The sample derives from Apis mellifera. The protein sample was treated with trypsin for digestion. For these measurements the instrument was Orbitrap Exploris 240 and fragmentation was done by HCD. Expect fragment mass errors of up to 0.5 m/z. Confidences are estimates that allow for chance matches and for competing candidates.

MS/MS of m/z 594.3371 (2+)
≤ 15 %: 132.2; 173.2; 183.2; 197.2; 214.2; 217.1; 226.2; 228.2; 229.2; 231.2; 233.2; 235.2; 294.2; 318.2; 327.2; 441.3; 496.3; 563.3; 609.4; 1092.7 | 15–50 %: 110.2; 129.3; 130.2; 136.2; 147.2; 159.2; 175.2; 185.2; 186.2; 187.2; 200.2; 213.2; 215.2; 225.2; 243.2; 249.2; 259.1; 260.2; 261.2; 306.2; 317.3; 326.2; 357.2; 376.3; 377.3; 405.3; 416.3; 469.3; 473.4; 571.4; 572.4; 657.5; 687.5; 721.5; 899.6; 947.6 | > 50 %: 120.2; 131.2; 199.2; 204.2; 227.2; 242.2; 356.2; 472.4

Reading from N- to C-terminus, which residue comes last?
Lysine [K].

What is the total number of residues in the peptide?
It contains 10 residues.

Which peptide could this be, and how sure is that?
LQFLDVPDIK
Estimated confidence: high

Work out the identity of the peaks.
y1 147.2, y2 260.2, y4 472.4, y5 571.4, b2 242.2, y1-18 129.3, b2-17 225.2, immonium F 120.2

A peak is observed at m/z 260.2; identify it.
The ion at m/z 260.2 is y2, corresponding to the last 2 residues (IK), charge 1+.

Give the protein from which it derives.
Paraplegin (410289, A0A7M7GRX6), residues 199 to 208.

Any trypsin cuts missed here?
None present.

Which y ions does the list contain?
y1, y2, y4 and y5.